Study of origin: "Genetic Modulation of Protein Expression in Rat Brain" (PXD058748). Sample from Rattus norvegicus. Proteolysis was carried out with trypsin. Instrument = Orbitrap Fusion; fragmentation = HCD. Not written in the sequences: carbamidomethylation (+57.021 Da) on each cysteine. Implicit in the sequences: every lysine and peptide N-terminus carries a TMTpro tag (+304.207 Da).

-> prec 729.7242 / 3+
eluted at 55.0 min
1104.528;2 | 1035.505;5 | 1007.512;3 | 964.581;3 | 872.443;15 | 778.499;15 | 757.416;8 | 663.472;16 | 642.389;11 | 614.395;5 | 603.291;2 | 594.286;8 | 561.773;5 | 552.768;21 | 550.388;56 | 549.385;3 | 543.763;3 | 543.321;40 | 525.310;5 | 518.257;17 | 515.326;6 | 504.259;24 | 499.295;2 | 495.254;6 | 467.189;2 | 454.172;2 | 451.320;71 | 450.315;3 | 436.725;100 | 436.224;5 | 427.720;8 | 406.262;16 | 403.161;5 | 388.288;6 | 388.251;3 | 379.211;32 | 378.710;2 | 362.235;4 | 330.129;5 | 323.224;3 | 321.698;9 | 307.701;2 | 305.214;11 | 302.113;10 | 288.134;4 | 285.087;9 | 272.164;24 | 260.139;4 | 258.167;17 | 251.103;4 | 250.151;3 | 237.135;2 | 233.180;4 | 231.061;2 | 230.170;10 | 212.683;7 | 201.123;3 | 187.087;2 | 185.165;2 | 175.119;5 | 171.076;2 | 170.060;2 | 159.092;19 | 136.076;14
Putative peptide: THVDDYSTWDIVK
Match confidence: confident
Not ruled out: nothing close
Elemental formula: C87[13C]14H153N19[15N]4O30
Monoisotopic mass: 2186.1505 Da
Explained intensity: 80%
Backbone bonds with an ion: 12 of 12
Taxon: Rattus norvegicus
Observed mass: 2186.151 Da
Assignments: 436.725 b5²⁺ | 451.320 y1 | 550.388 y2 | 543.321 b2 | 379.211 b4²⁺ | 272.164 b2²⁺ | 552.768 b7-H2O²⁺ | 159.092 immonium W | 518.257 b6²⁺ | 406.262 b1 | 663.472 y3 | 778.499 y4 | 872.443 b5 | 136.076 immonium Y | 642.389 b3 | 305.214 tag ion | 302.113 internal-WD | 321.698 b3²⁺ | 757.416 b4 | 427.720 b5-H2O²⁺ | 515.326 a2 | 525.310 b2-H2O | 614.395 a3 | 330.129 internal-VDD | 403.161 internal-TWD | 1035.505 b6 | 561.773 b7²⁺ | 260.139 internal-TW-CO | 288.134 internal-TW | 251.103 internal-YS | 964.581 y5 | 1007.512 a6 | 237.135 internal-HV | 603.291 b8-H2O²⁺ | 1104.528 b7-H2O | 231.061 internal-DD | 467.189 internal-HVDD